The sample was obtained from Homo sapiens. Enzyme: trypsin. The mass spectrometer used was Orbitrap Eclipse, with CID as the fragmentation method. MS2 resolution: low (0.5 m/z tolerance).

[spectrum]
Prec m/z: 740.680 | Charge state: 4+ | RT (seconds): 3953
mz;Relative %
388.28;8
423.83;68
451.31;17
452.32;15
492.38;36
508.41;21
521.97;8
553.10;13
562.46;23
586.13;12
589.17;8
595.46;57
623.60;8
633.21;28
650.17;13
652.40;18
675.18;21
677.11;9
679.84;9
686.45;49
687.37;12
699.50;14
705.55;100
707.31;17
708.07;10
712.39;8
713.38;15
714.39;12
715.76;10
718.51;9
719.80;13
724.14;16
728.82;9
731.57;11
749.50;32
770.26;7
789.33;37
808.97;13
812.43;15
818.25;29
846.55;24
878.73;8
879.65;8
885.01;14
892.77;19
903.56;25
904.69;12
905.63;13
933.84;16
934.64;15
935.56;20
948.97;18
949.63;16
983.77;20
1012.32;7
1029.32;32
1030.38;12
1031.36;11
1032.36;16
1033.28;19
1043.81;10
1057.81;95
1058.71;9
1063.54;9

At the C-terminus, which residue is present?
Lysine, K.

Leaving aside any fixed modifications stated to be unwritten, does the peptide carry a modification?
Yes, this peptide carries a TMTpro tag on the N-terminus, a TMTpro tag on K7, carbamidomethylation on C12 and a TMTpro tag on K19.

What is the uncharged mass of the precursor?
Mass (neutral) 2958.691 Da, computed as (m/z − 1.00728) × 4.

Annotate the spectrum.
705.55 → b(3)
1057.81 → b(13) 2+
423.83 → y(6) 2+
595.46 → y(3)
789.33 → b(16) 3+
749.50 → y(5)
1029.32 → b(12) 2+
903.56 → y(7)
846.55 → y(6)
508.41 → y(2)
892.77 → b(10) 2+
652.40 → y(4)
451.31 → y(1)
905.63 → b(5)
904.69 → y(7) M+1
1063.54 → y(8)
589.17 → y(9) 2+
521.97 → b(6) 2+
770.26 → b(15) 3+

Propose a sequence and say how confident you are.
1. (+304.21)-TWLAEHK(+304.21)PLVLC(+57.02)GPPGSGK(+304.21) (confidence 0.99)